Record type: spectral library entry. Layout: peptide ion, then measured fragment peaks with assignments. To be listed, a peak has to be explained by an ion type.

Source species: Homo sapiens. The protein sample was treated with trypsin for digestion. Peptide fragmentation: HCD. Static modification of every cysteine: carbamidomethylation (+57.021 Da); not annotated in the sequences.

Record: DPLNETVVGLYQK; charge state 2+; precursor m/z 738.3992
129.103 58 y1-H2O
130.087 32 y1-NH3
136.076 77 Imm-Y
147.113 80 y1
185.092 74 a2
213.087 87 b2
275.173 31 y2
326.171 45 b3
438.235 62 y3
440.216 38 b4
608.341 94 y5
707.411 76 y6
806.478 37 y7
907.535 63 y8
1036.576 51 y9
1150.616 100 y10
P(correct): 0.90

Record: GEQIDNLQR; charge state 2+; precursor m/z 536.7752
101.072 63 Imm-Q
102.056 20 Imm-E
159.077 53 a2
175.119 48 y1
187.072 50 b2
303.178 23 y2
315.131 37 b3
434.736 53 y7-H2O(2+)
530.306 49 y4
645.333 100 y5
758.418 78 y6
869.450 24 y7-NH3
886.475 36 y7
P(correct): 0.99